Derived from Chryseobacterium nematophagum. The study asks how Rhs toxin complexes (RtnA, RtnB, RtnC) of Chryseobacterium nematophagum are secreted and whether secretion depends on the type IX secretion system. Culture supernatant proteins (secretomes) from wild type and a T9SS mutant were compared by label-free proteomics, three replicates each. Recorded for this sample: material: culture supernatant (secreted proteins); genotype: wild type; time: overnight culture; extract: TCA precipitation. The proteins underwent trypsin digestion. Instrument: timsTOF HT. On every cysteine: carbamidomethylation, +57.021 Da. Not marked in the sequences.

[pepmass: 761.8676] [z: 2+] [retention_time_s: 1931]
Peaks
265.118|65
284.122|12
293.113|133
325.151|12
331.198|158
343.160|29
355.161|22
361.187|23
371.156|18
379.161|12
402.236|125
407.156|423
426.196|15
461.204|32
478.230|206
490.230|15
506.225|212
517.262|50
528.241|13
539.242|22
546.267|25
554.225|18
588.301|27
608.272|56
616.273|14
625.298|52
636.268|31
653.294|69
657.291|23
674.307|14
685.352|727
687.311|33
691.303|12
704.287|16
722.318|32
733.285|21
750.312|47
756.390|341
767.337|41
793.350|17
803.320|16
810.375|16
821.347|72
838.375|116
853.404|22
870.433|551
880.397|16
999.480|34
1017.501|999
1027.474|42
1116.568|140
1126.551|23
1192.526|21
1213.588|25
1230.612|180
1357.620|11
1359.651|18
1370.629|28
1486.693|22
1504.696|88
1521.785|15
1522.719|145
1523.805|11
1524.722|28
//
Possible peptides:
* YENVFNAPADAPSK (high, 99%)
Mods: none
Calculated mass: 1521.7100 Da
Intensity explained: 88%
Cleavages seen: 11 of 13
Neutral mass: 1521.721 Da
Peak identities: 331.20: y3, 402.24: y4, 517.26: y5, 588.30: y6, 685.35: y7, 756.39: y8, 870.43: y9, 1017.50: y10, 1116.57: y11, 1230.61: y12, 1359.65: y13, 293.11: b2, 407.16: b3, 506.23: b4, 653.29: b5, 767.34: b6, 838.38: b7, 1192.53: b11, 853.40: y9-NH3, 1213.59: y12-NH3, 636.27: b5-NH3, 750.31: b6-NH3, 821.35: b7-NH3, 265.12: a2, 379.16: a3, 478.23: a4, 625.30: a5, 810.38: a7, 1522.72: precursor, 284.12: internal PAD, 325.15: internal ENV-H2O, 343.16: internal ENV, 355.16: internal APAD, 361.19: internal NVF, 371.16: internal DAPS, 490.23: internal ENVF